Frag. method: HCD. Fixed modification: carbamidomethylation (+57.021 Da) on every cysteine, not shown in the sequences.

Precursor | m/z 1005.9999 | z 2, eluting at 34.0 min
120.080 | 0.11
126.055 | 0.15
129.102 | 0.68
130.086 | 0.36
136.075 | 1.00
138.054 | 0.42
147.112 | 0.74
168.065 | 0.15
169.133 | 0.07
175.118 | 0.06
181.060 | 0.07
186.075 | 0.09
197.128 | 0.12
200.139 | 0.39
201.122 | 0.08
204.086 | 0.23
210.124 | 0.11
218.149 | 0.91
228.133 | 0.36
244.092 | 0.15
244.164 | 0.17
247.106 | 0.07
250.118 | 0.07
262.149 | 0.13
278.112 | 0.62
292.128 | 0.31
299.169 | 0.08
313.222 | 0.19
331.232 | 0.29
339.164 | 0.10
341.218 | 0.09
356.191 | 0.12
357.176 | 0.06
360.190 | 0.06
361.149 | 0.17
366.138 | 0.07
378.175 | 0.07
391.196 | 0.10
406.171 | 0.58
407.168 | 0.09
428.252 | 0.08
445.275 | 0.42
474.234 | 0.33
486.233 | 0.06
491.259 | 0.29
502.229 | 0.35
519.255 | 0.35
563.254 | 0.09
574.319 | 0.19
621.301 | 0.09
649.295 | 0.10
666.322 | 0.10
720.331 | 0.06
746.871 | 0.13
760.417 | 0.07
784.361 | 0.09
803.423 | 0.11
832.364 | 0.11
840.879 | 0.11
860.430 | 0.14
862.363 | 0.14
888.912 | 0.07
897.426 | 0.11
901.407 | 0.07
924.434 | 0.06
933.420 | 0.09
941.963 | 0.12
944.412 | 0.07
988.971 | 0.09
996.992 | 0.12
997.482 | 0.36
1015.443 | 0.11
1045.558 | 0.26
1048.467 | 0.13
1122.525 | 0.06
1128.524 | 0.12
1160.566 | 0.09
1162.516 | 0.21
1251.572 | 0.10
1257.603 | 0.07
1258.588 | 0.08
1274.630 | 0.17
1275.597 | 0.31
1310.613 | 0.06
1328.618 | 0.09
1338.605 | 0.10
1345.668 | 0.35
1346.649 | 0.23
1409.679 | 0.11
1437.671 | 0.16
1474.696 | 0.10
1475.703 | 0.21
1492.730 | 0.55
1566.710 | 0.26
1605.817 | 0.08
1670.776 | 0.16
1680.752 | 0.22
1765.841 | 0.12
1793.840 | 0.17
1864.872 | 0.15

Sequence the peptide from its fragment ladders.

Precursor neutral mass is 2009.985 Da (m/z 1005.9999, charge state 2+).

The y-ion series, read from the C-terminus, with a start of 19.018 (water plus a proton):
y1 147.112: +128.094 = K
y2 218.149: +71.037 = A
y3 331.232: +113.083 = L/I
y4 445.275: +114.043 = N
y5 574.319: +129.044 = E
y? 760.417: +186.098 = a gap, perhaps W, or S + V
y? 1045.558: +285.141 = a gap, perhaps E + R, or V + W
y? 1274.630: +229.072 = a gap, perhaps D + N
y? 1345.668: +71.038 = A
y? 1492.730: +147.062 = F
y? 1605.817: +113.087 = L/I
Whole peptide (MH+) minus the last y ion: 405.18 = a gap that this step does not resolve

b fragments, read from the N-terminus, starting with one proton (1.007):
b? 292.128: +291.121 = a gap, perhaps Q + Y
b? 406.171: +114.043 = N
b? 519.255: +113.084 = L/I
b? 666.322: +147.067 = F
b? 1122.525: +456.203 = a gap that this step does not resolve
b? 1251.572: +129.047 = E
b? 1338.605: +87.033 = S
b? 1437.671: +99.066 = V
b? 1566.710: +129.039 = E
b? 1680.752: +114.042 = N
b? 1793.840: +113.088 = L/I
b? 1864.872: +71.032 = A
Final b -> MH+ less water: 128.11 = K

Between the cleavages of b 1122.525 and y 1045.558, by the precursor mass: 156.08 = R

From these steps alone: {291.121}NLFA{229.072}RESVENLAK. L is written for L/I.

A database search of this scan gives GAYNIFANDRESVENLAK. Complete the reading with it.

GAY weighs 291.122, for the gap of 291.121.
ND weighs 229.070, for the gap of 229.072.
Peptide mass: 2009.981 Da (calculated).

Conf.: high
Marked peaks: imm(F) 120.080, y_1-H2O 129.102, y_1-NH3 130.086, imm(Y) 136.075, y_1 147.112, y_2-H2O 200.139, y_2-NH3 201.122, y_2 218.149, internal NI 228.133, internal EN 244.092, internal YN-CO 250.118, internal YN 278.112, b_3 292.128, internal NLA 299.169, y_3-H2O 313.222, y_3 331.232, internal ENL-H2O 339.164, internal ENL 357.176, a_4 378.175, internal YNI 391.196, b_4 406.171, y_4-NH3 428.252, y_4 445.275, a_5 491.259, b_5-NH3 502.229, b_5 519.255, y_5 574.319, b_6-NH3 649.295, b_6 666.322, b_7-NH3 720.331, y_13²⁺ 746.871, y_7 760.417, b_15-NH3²⁺ 832.364, b_15²⁺ 840.879, y_15²⁺ 860.430, b_16-NH3²⁺ 888.912, b_16²⁺ 897.426, b_17-NH3²⁺ 924.434, y_16²⁺ 941.963, parent-H2O²⁺ 996.992, parent-NH3²⁺ 997.482, y_9 1045.558, b_10 1122.525, b_11 1251.572, y_11-NH3 1257.603, y_11 1274.630, a_12 1310.613, b_12 1338.605, y_12 1345.668, a_13 1409.679, b_13 1437.671, y_13-NH3 1475.703, y_13 1492.730, b_14 1566.710, y_14 1605.817, b_15 1680.752, a_16 1765.841, b_16 1793.840, b_17 1864.872